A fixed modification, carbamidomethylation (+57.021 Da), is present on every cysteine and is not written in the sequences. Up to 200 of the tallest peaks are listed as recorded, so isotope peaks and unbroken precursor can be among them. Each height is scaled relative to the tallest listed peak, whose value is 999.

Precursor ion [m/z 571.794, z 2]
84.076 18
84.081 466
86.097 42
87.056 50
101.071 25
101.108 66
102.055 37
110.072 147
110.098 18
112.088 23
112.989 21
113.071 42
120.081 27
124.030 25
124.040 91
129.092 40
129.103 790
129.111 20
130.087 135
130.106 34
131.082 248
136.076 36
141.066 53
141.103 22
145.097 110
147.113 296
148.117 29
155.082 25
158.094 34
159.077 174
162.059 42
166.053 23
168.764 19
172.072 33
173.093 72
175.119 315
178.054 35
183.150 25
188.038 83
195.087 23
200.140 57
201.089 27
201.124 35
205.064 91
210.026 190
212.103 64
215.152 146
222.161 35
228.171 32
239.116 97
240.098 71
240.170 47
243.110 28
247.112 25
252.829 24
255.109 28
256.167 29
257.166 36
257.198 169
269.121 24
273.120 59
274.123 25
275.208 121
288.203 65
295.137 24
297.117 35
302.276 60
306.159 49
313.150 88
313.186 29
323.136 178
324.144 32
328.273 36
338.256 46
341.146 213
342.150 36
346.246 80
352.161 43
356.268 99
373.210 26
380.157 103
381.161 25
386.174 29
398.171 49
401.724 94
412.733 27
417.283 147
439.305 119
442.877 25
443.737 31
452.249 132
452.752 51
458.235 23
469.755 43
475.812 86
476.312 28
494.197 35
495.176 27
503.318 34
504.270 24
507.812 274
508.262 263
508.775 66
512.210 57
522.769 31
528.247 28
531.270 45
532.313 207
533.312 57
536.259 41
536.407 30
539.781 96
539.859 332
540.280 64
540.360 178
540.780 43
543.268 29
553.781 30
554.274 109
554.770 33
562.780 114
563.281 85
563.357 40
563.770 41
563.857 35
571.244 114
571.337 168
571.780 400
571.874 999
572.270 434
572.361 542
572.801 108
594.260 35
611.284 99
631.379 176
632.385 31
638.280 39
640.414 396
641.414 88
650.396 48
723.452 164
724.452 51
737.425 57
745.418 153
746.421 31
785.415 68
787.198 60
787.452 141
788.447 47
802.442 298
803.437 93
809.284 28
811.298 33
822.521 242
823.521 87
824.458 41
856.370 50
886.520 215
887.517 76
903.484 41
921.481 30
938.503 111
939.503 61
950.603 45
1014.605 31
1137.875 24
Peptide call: [Gln->pyro-Glu]-QGATGNVDAAKK, 99%
Mods: cyclisation to pyroglutamate on the N-terminus
Elemental formula: C47H79N15O18
Intensity explained: 32%
Bond coverage: 9 of 11
Measured neutral mass: 1141.573 Da
Residues whose order the peaks leave open: Q1-A3
What each peak is: 84.081 immonium K-NH3, 87.056 immonium N, 101.071 immonium Q, 101.108 immonium K, 129.103 y1-H2O, 130.087 y1-NH3, 130.106 y1-H2O isotope, 141.066 a2, 147.113 y1, 148.117 y1 isotope, 212.103 a3, 240.098 b3, 255.109 TGN-H2O internal, 257.198 y2-H2O, 273.120 TGN internal, 274.123 TGN internal isotope, 275.208 y2, 313.150 a4, 323.136 b4-H2O, 341.146 b4, 342.150 b4 isotope, 346.246 y3, 373.210 y7 2+, 380.157 b5-H2O, 381.161 b5-H2O isotope, 398.171 b5, 401.724 y8 2+, 417.283 y4, 443.737 y9-NH3 2+, 452.249 y9 2+, 452.752 y9 2+ isotope, 494.197 b6-H2O, 512.210 b6, 532.313 y5, 533.312 y5 isotope, 611.284 b7, 631.379 y6, 632.385 y6 isotope, 745.418 y7, 746.421 y7 isotope, 785.415 y8-NH3, 802.442 y8, 903.484 y9

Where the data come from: Enzyme used for proteolysis: trypsin. Spectra from Q Exactive HF-X, fragmentation method HCD.